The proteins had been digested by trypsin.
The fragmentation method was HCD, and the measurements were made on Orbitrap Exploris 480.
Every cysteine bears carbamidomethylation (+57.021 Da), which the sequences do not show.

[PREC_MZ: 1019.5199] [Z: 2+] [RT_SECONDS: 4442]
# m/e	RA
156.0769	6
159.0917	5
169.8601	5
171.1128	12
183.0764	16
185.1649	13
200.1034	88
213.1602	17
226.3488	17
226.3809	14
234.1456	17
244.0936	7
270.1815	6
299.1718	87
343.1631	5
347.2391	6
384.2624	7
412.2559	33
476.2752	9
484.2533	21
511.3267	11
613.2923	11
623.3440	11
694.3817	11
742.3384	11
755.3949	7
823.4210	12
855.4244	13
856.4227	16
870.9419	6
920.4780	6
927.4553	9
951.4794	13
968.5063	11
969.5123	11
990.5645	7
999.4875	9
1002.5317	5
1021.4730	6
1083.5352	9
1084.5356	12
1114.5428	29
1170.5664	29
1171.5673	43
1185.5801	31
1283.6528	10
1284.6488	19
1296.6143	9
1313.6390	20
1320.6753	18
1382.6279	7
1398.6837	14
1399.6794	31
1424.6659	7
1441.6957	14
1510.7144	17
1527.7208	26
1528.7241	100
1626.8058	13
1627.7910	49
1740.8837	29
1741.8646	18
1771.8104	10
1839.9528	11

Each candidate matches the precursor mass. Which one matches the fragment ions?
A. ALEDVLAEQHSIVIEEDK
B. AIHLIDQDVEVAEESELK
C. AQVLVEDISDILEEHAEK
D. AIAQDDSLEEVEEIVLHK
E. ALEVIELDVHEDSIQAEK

Answer: C

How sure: secure
Ion assignments: 484.2533 y_4, 613.2923 y_5, 742.3384 y_6, 855.4244 y_7, 968.5063 y_8, 1083.5352 y_9, 1170.5664 y_10, 1283.6528 y_11, 1398.6837 y_12, 1527.7208 y_13, 200.1034 b_2, 299.1718 b_3, 412.2559 b_4, 511.3267 b_5, 755.3949 b_7, 951.4794 y_8-NH3, 183.0764 b_2-NH3, 623.3440 b_6-NH3, 384.2624 a_4, 969.5123 y_8 13C, 1084.5356 y_9 13C